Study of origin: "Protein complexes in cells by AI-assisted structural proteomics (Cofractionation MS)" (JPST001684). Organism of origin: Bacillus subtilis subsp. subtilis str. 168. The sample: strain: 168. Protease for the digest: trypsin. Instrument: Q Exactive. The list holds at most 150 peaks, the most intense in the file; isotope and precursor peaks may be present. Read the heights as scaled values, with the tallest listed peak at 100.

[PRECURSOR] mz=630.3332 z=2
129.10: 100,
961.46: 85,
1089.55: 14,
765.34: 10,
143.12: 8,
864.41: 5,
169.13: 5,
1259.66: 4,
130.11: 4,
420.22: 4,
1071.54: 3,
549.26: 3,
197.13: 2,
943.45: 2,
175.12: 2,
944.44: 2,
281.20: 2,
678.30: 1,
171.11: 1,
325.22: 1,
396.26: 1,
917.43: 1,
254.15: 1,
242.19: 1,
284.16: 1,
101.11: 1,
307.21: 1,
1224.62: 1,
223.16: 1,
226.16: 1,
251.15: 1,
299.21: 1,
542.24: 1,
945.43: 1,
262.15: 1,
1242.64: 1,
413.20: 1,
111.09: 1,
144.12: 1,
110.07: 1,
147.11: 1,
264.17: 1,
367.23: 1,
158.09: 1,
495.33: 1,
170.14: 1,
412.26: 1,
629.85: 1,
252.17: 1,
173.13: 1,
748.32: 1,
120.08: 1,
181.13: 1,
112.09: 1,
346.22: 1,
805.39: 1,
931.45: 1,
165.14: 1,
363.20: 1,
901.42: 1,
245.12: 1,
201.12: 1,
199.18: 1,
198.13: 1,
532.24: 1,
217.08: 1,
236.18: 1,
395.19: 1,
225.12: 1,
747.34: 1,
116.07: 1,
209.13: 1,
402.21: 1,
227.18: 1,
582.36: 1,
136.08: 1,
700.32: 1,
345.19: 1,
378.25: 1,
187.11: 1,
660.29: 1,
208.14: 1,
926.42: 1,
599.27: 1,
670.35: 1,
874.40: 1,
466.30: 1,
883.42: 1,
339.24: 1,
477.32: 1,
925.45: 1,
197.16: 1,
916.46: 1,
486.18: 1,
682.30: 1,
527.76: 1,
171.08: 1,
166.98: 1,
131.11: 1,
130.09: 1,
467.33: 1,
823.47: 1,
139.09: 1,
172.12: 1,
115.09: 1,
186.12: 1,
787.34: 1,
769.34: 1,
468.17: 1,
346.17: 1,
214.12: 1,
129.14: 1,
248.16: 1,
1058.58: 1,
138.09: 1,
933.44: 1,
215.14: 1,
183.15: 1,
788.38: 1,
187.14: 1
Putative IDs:
- GIKPVSEEGTSR: secure, 99%
Monoisotopic mass: 1258.6517 Da
Precursor error: +0.1 ppm
Intensity explained: 58%
Source protein: Isocitrate dehydrogenase [NADP] (icd, P39126)
Location: 188-199
Organism: Bacillus subtilis
Measured neutral mass: 1258.652 Da
Peptide ends: one end was not made by the enzyme
Fragment annotation:
imm. K 101.11
imm. R-17 112.09
a2 143.12
a2 isotope 144.12
y1-17 158.09
int. PV-28 169.13
int. PV-28 isotope 170.14
b2 171.11
b2 isotope 172.12
y1 175.12
int. VS 187.11
int. PV 197.13
int. PV isotope 198.13
int. SE 217.08
int. KP 226.16
int. IK 242.19
y2-17 245.12
y2 262.15
b3-18 281.20
int. PVS 284.16
b3 299.21
int. KPV 325.22
int. IKP 339.24
y3-18 345.19
y3-17 346.17
y3 363.20
b4-18 378.25
b4 396.26
y4-18 402.21
int. KPVS 412.26
int. PVSE 413.20
y4 420.22
b5-18 477.32
b5 495.33
y5-17 532.24
int. PVSEE 542.24
y5 549.26
b6 582.36
y6-18 660.29
y6 678.30
y7-17 748.32
y7 765.34
y8 864.41
y9-18 943.45
y9-17 944.44
y9 961.46
y10-18 1071.54
y10 1089.55
parent 1259.66